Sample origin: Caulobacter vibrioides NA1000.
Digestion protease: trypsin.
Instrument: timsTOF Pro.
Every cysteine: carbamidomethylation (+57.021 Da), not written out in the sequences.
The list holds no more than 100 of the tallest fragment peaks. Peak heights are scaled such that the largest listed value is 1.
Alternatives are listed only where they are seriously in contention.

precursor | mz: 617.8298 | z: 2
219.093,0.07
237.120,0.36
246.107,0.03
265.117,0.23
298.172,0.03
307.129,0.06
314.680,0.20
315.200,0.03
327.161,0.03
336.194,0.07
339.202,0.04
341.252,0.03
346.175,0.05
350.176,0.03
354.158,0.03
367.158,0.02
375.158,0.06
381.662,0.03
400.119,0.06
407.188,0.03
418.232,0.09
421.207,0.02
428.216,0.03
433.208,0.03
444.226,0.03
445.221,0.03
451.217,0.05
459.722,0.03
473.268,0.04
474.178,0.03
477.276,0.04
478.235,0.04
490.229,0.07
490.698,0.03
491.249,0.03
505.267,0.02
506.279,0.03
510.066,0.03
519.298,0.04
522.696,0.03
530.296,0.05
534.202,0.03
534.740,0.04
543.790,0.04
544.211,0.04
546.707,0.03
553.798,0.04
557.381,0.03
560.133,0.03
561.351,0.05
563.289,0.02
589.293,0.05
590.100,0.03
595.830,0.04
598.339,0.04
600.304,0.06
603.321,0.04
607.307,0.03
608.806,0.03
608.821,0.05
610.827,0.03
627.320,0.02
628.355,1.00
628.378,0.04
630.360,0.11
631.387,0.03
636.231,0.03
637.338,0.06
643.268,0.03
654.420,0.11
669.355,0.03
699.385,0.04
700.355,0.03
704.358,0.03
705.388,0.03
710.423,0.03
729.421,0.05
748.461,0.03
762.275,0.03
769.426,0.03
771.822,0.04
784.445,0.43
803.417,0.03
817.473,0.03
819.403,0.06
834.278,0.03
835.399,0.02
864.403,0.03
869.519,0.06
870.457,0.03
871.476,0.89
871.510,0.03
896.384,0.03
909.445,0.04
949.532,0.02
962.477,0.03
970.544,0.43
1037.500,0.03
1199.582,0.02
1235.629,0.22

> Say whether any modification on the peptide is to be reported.
No, none.

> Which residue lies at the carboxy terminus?
R (arginine).

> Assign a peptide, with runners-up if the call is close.
TYVSGVPVWAR
Probability correct: 0.99

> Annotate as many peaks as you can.
y5 628.36
y8 871.48
y9 970.54
y7 784.45
a2 237.12
b2 265.12
y5 2+ 314.68
a3 336.19
b5-H2O 490.23
b4 451.22
precursor-H2O 2+ 608.82
b3-H2O 346.18
b6-H2O 589.29
int. YVSG 407.19
b6 607.31
b4-H2O 433.21
b7 704.36

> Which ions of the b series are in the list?
b2, b4, b6 and b7.